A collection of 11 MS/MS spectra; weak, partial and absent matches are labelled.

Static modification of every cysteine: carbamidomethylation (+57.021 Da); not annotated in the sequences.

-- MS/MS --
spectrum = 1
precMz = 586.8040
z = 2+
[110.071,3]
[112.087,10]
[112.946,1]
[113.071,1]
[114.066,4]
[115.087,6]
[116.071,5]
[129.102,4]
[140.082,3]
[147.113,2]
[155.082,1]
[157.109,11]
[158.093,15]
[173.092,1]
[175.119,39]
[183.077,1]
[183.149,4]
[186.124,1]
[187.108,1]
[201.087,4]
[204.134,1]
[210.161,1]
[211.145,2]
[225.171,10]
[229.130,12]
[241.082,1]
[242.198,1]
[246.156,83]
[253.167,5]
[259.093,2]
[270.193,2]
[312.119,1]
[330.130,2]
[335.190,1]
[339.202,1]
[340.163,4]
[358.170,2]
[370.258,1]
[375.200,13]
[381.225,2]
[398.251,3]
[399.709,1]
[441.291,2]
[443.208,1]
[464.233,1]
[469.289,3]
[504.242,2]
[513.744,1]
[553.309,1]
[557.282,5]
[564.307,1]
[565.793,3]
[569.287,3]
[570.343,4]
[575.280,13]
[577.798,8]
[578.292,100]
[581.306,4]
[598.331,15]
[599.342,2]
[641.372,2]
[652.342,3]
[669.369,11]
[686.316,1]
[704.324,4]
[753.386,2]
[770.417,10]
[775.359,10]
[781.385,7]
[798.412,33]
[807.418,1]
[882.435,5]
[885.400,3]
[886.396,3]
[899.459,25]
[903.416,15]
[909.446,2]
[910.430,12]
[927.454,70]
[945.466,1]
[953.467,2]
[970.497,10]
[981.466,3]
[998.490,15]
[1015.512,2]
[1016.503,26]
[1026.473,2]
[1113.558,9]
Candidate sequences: {"RLQAEAEEAR": 0.99}
Interpreted peaks: precursor-NH3++ 578.292, y2 246.156, b8 927.454, y1 175.119, b7 798.412, y9 1016.503, a8 899.459, y8 903.416, y1-NH3 158.093, b5 598.331, b9 998.490, y3 375.200, y5 575.280, b8-NH3 910.430, y2-NH3 229.130, y1-H2O 157.109, b6 669.369, imm R-NH3 112.087, a9 970.497, y7 775.359, a7 770.417, precursor-H2O++ 577.798, b7-NH3 781.385, b2-NH3 253.167, internal AE 201.087, y6 704.324, b5-NH3 581.306, y8-NH3 886.396, b3 398.251, b4 469.289, b6-NH3 652.342, b9-NH3 981.466, y8-H2O 885.400, a6 641.372, b2 270.193, y4 504.242, y3-NH3 358.170, b3-NH3 381.225, a4 441.291, b8-H2O 909.446, internal EE 259.093, internal EAE 330.130, internal EAE-H2O 312.119, internal AE-H2O 183.077, a2 242.198, b7++ 399.709, b6++ 335.190, y8-H2O++ 443.208, b8++ 464.233, y6-H2O 686.316, internal AE-CO 173.092, internal EE-H2O 241.082, a3 370.258

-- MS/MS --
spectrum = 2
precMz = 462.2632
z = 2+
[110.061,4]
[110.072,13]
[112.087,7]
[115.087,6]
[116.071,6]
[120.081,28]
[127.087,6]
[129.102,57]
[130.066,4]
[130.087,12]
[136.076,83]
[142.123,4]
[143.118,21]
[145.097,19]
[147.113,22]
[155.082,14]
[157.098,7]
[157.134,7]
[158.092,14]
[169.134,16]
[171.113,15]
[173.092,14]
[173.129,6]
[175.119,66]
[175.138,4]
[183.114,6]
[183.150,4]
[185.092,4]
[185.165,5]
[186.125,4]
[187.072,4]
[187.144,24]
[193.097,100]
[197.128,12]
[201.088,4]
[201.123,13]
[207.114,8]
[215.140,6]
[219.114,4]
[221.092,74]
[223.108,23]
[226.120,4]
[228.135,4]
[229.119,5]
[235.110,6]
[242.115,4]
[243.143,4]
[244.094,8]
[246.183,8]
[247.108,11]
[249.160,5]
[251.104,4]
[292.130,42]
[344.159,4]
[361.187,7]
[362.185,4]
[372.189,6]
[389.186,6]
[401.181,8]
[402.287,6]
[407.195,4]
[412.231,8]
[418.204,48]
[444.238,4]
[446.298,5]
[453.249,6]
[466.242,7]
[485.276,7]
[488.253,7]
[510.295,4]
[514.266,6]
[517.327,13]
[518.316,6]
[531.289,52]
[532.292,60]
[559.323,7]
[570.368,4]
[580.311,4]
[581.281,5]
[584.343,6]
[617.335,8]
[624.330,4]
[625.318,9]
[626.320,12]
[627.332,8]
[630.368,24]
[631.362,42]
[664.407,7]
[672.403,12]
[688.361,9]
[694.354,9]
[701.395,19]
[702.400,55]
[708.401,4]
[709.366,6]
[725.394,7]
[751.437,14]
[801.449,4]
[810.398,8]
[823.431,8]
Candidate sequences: {"ATSFATVVK": 0.90}
Interpreted peaks: y1-H2O 129.102, imm F 120.081, y1 147.113, a2 145.097, b2 173.092, y7 751.437, b2-H2O 155.082, y5 517.327, y1-NH3 130.087, y2 246.183, y6 664.407, y4-NH3++ 215.140, b4-H2O 389.186, y4 446.298, b3-H2O 242.115, b4 407.195

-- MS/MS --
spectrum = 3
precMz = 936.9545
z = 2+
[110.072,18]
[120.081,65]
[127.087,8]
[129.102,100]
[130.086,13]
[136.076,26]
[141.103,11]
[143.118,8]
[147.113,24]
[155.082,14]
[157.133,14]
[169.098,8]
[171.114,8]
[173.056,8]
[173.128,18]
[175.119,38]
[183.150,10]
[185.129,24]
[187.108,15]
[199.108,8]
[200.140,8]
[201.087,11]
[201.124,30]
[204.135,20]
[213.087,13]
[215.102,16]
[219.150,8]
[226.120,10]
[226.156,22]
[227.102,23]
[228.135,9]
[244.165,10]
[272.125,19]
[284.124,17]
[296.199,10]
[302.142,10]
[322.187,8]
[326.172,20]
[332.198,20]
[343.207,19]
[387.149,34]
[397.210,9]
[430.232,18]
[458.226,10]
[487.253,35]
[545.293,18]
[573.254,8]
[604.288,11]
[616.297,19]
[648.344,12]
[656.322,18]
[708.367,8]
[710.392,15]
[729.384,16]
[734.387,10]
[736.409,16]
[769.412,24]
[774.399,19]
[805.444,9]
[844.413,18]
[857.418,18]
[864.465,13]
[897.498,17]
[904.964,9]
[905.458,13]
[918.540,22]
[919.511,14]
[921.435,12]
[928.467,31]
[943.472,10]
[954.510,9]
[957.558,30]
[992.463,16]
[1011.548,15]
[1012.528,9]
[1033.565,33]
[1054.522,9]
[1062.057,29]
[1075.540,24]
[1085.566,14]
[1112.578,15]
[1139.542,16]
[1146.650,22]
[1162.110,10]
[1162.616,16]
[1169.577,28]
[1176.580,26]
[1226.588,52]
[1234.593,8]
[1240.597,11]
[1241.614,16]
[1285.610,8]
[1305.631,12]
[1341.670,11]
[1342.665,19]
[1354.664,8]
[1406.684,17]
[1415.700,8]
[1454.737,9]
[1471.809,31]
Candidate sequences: {"ALFATETFAM[Oxidation]GINM[Oxidation]PAR": 0.99}
Interpreted peaks: imm F 120.081, y1 175.119, y9-CH4SO 928.467, y11-CH4SO 1176.580, y10-CH4SO 1075.540, b2 185.129, b3 332.198, y7 774.399, y3 343.207, y13-CH4SO 1406.684, y10 1139.542, y9 992.463, y7-CH4SO 710.392, a2 157.133, y8 921.435, y12-CH4SO 1305.631, y11 1240.597, y5 604.288

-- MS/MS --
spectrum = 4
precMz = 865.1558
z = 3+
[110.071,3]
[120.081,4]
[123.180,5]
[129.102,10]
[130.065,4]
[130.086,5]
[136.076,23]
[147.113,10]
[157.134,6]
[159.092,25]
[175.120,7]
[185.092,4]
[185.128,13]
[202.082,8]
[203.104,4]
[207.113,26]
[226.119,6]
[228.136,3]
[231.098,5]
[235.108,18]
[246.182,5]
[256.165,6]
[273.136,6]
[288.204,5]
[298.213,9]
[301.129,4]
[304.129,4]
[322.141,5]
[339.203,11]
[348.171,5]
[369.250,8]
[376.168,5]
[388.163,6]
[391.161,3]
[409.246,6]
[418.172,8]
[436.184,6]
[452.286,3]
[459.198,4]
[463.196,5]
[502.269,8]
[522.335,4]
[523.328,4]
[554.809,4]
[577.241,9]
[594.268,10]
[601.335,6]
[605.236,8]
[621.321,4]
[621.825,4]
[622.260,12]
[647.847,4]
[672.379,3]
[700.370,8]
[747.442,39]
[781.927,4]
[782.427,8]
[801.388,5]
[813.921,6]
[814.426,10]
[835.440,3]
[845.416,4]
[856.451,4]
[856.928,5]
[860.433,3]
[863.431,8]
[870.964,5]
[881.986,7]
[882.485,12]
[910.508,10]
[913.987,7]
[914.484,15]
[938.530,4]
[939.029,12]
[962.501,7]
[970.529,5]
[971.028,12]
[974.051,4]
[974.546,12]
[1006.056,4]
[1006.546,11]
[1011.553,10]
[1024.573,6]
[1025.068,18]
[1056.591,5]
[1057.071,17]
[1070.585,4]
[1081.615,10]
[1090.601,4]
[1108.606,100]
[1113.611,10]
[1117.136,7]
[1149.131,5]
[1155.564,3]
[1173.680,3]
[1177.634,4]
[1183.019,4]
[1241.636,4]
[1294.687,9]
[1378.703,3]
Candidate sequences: {"IALALTAISLGTARPPPSM[Oxidation]SAAGLAAR": 0.90}
Interpreted peaks: y19++ M+1 914.484, b2 185.128, y19-CH4SO++ M+1 882.485, b20-NH3++ 974.546, y17++ M+1 814.426, b3 298.213, y9 863.431, b4 369.250, y17-CH4SO++ M+1 782.427, y19-CH4SO++ 881.986, y19++ 913.987, y1 175.120, y17++ 813.921, a2 157.134, y20++ 970.529, y17-CH4SO++ 781.927, y20-CH4SO++ 938.530, y13++ M+1 621.825, y13-CH4SO 1177.634, b20-H2O++ 974.051, y13 1241.636, y21++ 1006.056, y9-H2O 845.416, y13++ 621.321

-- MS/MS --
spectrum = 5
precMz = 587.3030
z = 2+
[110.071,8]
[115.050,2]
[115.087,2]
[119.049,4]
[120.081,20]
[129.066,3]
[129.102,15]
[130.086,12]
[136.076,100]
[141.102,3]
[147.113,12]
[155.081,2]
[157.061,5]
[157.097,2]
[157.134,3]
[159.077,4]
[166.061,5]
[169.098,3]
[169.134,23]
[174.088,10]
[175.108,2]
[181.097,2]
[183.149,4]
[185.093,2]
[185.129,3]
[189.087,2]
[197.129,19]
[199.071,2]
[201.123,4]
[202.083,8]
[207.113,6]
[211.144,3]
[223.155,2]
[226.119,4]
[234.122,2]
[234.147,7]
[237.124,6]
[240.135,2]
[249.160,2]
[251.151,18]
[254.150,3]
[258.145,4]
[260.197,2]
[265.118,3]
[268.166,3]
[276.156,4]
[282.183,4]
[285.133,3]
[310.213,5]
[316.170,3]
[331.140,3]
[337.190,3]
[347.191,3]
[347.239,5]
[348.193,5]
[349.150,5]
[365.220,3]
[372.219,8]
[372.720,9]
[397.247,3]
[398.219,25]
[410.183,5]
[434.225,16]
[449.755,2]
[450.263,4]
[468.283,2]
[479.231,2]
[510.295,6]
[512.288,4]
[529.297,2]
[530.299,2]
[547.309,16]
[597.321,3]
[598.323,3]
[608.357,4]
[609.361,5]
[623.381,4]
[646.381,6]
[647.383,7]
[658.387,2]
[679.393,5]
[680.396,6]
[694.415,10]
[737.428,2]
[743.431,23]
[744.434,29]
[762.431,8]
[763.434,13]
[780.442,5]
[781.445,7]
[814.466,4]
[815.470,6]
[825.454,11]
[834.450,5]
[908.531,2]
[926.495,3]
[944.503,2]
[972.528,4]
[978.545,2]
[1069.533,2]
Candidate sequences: {"NSFMALYLSK": 0.99}
Interpreted peaks: imm Y 136.076, imm F 120.081, y1-H2O 129.102, y1 147.113, y1-NH3 130.086, y7 825.454, a2 174.088, y6 694.415, b2 202.083, y2 234.147, y4 510.295, internal ALY 348.193, b3 349.150, y5 623.381, y8 972.528, internal MAL 316.170, b3-H2O 331.140, internal MALY 479.231

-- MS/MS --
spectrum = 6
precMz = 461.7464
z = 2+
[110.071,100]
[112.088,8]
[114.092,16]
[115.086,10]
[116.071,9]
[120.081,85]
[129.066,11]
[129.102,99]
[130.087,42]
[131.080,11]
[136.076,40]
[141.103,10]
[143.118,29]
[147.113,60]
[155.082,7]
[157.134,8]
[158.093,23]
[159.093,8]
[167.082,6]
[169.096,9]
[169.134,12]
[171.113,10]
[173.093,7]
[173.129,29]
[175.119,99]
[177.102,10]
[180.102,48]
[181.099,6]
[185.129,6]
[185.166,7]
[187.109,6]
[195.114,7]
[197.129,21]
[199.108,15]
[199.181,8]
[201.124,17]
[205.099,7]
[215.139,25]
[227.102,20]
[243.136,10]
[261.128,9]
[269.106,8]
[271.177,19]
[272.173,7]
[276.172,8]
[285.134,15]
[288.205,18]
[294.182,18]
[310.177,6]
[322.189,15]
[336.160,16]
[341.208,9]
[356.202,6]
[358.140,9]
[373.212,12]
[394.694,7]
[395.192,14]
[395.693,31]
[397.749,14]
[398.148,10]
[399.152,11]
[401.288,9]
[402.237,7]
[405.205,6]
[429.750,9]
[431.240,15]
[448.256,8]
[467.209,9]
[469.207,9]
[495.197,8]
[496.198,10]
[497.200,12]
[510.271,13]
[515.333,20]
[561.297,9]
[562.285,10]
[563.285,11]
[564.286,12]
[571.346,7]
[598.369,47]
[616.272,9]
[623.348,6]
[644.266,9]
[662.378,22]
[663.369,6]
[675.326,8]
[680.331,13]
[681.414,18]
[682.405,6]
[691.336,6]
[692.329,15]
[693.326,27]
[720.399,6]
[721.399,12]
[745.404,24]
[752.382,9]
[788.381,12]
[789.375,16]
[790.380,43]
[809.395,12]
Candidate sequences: {"LM[Oxidation]M[Oxidation]NLLR": 0.90}
Interpreted peaks: y1 175.119, y5-CH4SO 598.369, y6-CH4SO 745.404, y1-NH3 158.093, b2-CH4SO 197.129, y4 515.333, y2-NH3 271.177, y2 288.205, y6 809.395, precursor-CH4SO++ 429.750, y3 401.288, b2 261.128, imm R-NH3 112.088, y6++ 405.205

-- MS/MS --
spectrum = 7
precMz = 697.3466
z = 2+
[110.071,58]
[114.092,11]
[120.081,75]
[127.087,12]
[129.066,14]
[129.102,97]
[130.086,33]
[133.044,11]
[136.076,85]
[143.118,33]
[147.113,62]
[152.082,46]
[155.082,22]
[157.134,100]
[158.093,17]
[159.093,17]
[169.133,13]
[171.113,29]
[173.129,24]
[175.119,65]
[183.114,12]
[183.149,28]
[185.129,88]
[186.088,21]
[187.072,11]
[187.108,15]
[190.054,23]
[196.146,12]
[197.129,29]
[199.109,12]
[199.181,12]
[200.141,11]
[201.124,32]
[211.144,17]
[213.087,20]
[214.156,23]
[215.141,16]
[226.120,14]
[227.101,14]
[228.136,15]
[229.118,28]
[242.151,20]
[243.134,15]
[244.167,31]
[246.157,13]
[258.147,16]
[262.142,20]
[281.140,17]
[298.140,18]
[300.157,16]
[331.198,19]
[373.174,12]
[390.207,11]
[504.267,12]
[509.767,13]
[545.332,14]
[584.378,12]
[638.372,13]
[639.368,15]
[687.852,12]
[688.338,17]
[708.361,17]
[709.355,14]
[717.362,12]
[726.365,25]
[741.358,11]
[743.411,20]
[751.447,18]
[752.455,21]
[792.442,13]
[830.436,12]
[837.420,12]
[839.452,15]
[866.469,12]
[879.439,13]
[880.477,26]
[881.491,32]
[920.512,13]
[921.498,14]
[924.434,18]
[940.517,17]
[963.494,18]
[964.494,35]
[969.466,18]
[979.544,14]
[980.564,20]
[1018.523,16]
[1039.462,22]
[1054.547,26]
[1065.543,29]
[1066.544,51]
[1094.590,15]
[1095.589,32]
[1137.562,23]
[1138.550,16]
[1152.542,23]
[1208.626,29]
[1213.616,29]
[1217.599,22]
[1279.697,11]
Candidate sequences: {"QLLDSEGFLEDK": 0.90}
Interpreted peaks: y1-H2O 129.102, imm F 120.081, y1 147.113, y1-NH3 130.086, a2 214.156, y10 1152.542, y9 1039.462, b2 242.151, y2 262.142, y8 924.434, precursor-H2O++ 688.338, y6 708.361, y3-H2O 373.174, y4 504.267

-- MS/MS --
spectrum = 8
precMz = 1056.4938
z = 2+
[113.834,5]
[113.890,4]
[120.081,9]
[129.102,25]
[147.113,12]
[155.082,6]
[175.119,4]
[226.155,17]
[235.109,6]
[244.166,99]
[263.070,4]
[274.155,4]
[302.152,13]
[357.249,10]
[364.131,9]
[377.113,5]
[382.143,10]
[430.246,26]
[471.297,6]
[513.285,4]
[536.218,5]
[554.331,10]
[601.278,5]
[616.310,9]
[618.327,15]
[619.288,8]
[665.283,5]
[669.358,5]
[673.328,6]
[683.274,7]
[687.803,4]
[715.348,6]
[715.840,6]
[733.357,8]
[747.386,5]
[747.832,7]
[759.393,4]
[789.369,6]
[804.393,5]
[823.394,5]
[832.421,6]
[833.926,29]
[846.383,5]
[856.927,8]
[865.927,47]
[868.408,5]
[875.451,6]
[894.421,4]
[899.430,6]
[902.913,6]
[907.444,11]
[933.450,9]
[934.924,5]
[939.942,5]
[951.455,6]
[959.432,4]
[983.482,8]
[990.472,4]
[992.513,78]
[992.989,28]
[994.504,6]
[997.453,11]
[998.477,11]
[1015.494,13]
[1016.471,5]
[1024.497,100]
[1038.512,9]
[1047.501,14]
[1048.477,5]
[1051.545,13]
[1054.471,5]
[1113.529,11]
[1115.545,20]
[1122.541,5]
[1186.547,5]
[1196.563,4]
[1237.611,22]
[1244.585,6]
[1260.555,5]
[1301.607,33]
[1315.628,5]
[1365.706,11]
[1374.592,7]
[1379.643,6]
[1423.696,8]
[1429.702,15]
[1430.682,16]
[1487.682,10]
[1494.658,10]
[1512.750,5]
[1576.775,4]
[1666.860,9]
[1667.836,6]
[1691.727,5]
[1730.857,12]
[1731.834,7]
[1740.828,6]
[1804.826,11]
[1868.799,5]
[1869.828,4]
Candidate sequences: {"FSM[Oxidation]PGFKGEGPEVDM[Oxidation]NLPK": 0.99}
Interpreted peaks: precursor-CH4SO++ 1024.497, y2 244.166, y16++ 865.927, y12 1301.607, y16-CH4SO++ 833.926, internal PGFK 430.246, y1-H2O 129.102, y12-CH4SO 1237.611, y10 1115.545, y2-H2O 226.155, y13 1429.702, y5 618.327, precursor-H2O++ 1047.501, internal PGF 302.152, y10-CH4SO 1051.545, y16 1730.857, y1 147.113, b17-CH4SO 1804.826, y13-CH4SO 1365.706, b9 997.453, y3 357.249, y5-CH4SO 554.331, b3 382.143, b14 1494.658, b3-H2O 364.131, imm F 120.081, internal PGFKGE 616.310, b9-CH4SO 933.450, y6 733.357, b6-CH4SO 619.288, y16-H2O++ 856.927, b14++ 747.832, y13++ 715.348, y7 832.421, b13 1379.643, y11 1244.585, y4 471.297, b2 235.109, b5 536.218, b7-CH4SO 747.386, b17++ 934.924, y6-CH4SO 669.358, b6-H2O 665.283, b8 868.408, internal DM[Oxidation]N 377.113, b17 1868.799, b13-CH4SO 1315.628, b10 1054.471, b10-CH4SO 990.472, y14 1576.775

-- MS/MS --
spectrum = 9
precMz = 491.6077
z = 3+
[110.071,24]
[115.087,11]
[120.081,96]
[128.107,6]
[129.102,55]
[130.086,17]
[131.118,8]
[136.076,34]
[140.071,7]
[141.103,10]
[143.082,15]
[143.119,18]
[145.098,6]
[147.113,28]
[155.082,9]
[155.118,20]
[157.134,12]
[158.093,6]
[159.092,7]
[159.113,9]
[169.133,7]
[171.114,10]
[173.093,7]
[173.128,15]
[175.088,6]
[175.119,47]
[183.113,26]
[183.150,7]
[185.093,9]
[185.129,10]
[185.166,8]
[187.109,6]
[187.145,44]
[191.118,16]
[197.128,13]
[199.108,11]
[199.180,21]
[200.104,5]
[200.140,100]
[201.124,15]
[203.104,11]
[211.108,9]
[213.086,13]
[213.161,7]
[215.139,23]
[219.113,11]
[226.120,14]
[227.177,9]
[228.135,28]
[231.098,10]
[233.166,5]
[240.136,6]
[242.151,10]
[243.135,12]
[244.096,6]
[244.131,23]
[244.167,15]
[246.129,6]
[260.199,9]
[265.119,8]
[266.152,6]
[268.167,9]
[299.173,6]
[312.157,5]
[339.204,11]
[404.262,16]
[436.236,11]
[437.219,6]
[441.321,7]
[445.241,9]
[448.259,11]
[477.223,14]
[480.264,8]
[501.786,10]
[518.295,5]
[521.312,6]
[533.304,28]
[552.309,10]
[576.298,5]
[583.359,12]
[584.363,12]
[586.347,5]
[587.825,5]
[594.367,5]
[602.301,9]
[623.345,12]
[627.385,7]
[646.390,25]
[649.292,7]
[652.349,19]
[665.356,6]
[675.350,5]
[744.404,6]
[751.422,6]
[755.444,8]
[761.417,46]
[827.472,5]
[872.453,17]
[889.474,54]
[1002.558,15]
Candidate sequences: {"NLAATLQDIETKR": 0.99}
Interpreted peaks: a2 200.140, y7 889.474, y1 175.119, y6 761.417, y4 533.304, b2 228.135, y5 646.390, internal AAT 244.131, y7-NH3 872.453, y3 404.262, y8 1002.558, internal AAT-H2O 226.120, y11++ 623.345, y7-H2O++ 436.236, y8++ 501.786, y9++ 552.309, b2-NH3 211.108, y7++ 445.241, b3 299.173, y1-NH3 158.093, y10++ 587.825

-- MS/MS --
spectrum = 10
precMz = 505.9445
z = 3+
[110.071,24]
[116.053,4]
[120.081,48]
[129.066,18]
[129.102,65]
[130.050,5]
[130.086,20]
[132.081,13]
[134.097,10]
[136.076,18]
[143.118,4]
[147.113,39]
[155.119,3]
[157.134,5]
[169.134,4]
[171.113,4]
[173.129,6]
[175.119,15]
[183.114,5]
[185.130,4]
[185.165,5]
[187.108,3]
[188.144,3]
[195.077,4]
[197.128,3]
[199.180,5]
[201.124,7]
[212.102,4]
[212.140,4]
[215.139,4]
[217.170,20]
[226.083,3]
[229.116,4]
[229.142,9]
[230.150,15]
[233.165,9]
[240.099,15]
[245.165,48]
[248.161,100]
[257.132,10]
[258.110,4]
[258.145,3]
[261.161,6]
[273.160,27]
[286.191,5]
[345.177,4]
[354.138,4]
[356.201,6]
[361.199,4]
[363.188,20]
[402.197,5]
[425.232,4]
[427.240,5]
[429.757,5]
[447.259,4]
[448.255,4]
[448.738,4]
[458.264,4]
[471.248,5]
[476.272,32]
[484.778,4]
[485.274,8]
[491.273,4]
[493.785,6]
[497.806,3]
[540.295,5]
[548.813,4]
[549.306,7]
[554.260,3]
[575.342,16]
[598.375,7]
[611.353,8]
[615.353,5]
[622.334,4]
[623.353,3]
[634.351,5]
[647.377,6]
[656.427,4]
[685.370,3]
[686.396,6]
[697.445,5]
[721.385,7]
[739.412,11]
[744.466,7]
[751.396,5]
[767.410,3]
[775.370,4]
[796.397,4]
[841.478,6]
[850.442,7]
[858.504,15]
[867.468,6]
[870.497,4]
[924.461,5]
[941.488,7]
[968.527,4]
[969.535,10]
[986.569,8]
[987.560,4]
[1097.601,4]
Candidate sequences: none found

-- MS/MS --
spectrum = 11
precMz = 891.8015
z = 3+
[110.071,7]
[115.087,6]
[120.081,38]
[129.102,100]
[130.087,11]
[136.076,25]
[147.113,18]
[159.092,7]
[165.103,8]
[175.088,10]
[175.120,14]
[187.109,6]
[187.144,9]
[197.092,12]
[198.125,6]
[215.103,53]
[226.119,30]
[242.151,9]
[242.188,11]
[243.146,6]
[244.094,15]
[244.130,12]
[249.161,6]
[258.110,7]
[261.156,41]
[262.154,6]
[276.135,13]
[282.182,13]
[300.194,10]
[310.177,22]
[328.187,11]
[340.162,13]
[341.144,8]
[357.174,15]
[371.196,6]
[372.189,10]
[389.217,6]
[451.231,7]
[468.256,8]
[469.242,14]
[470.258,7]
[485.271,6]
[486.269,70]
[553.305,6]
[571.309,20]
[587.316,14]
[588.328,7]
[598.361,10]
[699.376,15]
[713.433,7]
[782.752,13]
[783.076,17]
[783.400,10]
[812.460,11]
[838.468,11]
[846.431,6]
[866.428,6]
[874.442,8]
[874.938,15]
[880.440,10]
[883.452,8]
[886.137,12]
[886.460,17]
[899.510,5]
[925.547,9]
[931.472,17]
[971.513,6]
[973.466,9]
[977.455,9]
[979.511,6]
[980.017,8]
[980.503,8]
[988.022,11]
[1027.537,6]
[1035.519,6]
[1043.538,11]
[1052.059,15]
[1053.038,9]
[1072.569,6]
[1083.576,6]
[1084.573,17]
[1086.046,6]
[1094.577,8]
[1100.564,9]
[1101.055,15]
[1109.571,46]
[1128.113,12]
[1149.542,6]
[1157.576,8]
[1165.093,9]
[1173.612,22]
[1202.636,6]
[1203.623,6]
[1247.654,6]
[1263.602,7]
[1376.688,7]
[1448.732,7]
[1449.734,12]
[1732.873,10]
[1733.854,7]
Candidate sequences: no confident match

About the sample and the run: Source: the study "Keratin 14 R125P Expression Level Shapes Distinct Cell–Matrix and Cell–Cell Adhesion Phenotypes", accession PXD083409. Sample organism: Homo sapiens. The sample: material: integrin adhesion complexes from keratinocytes; time: 72 h culture; extract: DTBP-crosslinked integrin adhesion complex isolation, in-gel trypsin digestion. Digest: trypsin. Measured on Q Exactive HF.